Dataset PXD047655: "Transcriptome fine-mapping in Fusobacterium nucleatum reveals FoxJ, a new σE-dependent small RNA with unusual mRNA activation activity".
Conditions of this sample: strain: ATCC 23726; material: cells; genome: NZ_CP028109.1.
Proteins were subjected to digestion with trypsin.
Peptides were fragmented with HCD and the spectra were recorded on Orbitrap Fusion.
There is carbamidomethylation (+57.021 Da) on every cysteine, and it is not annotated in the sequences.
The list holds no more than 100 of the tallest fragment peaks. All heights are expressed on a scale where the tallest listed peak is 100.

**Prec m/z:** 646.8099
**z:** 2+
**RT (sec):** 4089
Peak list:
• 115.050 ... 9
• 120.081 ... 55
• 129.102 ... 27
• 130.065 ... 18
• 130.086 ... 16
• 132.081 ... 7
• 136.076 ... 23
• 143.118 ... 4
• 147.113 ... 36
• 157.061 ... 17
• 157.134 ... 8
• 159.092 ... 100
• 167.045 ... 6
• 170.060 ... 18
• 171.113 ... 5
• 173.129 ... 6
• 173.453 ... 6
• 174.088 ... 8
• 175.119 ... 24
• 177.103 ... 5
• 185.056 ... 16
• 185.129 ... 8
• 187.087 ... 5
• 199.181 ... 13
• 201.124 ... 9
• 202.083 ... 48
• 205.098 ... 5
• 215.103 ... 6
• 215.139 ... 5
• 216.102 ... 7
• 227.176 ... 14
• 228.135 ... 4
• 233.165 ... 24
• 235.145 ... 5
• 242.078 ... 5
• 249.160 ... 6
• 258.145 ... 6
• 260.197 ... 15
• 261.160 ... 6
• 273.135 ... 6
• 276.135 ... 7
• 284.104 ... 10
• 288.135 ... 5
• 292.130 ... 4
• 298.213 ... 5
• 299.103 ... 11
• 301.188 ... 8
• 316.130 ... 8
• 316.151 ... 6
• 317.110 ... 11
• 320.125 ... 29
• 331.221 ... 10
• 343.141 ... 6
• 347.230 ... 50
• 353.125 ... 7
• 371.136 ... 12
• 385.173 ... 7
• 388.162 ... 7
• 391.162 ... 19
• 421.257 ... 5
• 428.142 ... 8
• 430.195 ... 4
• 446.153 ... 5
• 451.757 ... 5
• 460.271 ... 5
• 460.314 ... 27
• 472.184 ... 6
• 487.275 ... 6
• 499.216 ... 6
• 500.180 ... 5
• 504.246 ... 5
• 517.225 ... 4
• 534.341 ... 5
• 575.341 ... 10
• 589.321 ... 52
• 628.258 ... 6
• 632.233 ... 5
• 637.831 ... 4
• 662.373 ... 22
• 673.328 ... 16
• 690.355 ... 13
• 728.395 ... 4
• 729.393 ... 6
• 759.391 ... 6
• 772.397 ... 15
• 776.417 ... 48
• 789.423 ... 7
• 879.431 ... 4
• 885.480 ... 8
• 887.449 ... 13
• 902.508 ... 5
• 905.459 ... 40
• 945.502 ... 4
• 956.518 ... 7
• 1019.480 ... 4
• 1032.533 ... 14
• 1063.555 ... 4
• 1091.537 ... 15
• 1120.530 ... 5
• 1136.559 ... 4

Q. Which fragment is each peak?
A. Imm-W (159.092); y3 (347.230); y7 (776.417); b2 (202.083); y8 (905.459); y1 (147.113); y1-H2O (129.102); y4 (460.314); y6 (662.373); y1-NH3 (130.086); b2-NH3 (185.056); y2 (260.197); y9 (1091.537); y8-H2O (887.449); b3-NH3 (371.136); internal NSD (317.110); y5 (575.341); a2 (174.088); b3 (388.162); y7-NH3 (759.391); internal SDI (316.151); b4-NH3 (500.180); internal ENSD (446.153); internal NSDI (430.195)

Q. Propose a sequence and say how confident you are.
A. SNWENSDISLK
Probability correct: 99%